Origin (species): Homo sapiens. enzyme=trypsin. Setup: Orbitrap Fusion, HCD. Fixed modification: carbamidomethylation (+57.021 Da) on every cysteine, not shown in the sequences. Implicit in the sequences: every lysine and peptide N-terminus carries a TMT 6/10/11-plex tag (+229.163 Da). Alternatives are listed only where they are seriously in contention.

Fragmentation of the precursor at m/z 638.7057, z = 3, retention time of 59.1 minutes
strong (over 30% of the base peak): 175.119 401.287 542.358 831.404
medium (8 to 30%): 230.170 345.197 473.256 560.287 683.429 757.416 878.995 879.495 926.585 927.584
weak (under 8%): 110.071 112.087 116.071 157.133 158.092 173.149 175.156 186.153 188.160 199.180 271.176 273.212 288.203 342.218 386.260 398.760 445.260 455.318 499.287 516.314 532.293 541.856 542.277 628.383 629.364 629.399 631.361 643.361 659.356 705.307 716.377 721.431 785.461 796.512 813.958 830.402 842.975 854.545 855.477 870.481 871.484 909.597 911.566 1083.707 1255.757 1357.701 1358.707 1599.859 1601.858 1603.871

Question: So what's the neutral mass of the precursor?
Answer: 1913.095 Da, from (m/z − 1.00728) × 3.

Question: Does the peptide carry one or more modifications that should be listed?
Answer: Nope.

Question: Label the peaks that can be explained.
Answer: immonium R-17 = 112.087, y1-17 = 158.092, y1 = 175.119, whole tag = 230.170, y2-17 = 271.176, y2 = 288.203, b1 = 345.197, y3 = 401.287, a2 = 445.260, internal-PK = 455.318, b2 = 473.256, y4-17 = 499.287, y4 = 516.314, a3 = 532.293, b3-18 = 542.277, y7^2 = 542.358, b3 = 560.287, y9^2 = 628.383, y5 = 629.399, a4 = 631.361, b8^2 = 643.361, b4 = 659.356, internal-DPKI = 683.429, b5 = 716.377, y11^2 = 721.431, b10^2 = 757.416, y12^2 = 785.461, internal-PKIDL = 796.512, b11^2 = 813.958, b6 = 831.404, internal-PKIDLI = 909.597, y7 = 1083.707, y9 = 1255.757

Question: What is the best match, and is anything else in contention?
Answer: DQSVGDPKIDLIR (99%)

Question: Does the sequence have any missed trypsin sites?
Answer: Total missed: 1 (after K8).

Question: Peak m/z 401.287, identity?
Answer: That's y3 at m/z 401.287, in other words the last 3 residues (LIR), charge 1+.

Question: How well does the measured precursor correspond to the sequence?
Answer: We calculate m/z 638.7069, so the error is -1.8 ppm.

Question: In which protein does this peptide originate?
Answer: Lysosome membrane protein 2 (SCARB2, Q14108), residues 122 to 134.